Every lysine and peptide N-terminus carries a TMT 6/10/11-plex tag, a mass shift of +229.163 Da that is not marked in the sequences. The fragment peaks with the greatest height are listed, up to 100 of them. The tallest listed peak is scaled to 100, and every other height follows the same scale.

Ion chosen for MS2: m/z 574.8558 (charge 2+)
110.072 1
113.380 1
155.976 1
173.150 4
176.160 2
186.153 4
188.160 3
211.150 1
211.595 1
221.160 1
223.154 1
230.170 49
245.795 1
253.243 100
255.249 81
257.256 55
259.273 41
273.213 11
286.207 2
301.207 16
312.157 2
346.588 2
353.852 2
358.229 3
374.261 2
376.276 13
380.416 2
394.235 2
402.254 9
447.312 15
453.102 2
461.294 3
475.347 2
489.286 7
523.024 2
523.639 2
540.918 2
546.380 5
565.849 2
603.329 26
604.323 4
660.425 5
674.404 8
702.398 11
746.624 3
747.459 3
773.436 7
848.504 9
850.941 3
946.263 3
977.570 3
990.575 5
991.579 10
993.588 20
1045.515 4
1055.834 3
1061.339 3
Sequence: ATSNVAK [almost certain]
Mods: only the fixed ones; Monoisotopic mass: 1147.6967 Da; Error: +0.3 ppm; Share of listed intensity explained: 34%; Bond coverage: 6 of 6; Organism: Pisum sativum; Observed mass: 1147.697 Da; Order taken from the database: none
What each peak is:
| m/z | ion |
|---|---|
| 230.170 | tag ion |
| 273.213 | a1 |
| 301.207 | b1 |
| 374.261 | a2 |
| 376.276 | y1 |
| 402.254 | b2 |
| 447.312 | y2 |
| 461.294 | a3 |
| 489.286 | b3 |
| 546.380 | y3 |
| 565.849 | p-H2O(2+) |
| 603.329 | b4 |
| 660.425 | y4 |
| 674.404 | a5 |
| 702.398 | b5 |
| 747.459 | y5 |
| 773.436 | b6 |
| 848.504 | y6 |

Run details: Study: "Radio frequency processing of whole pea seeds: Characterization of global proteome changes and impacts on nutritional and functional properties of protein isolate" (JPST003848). The sample was sourced from Lathyrus oleraceus subsp. oleraceus. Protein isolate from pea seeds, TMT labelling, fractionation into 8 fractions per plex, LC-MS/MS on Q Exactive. Experimental condition: material: seed protein isolate. Proteolysis was carried out with trypsin. Measurements were performed with Q Exactive as the instrument.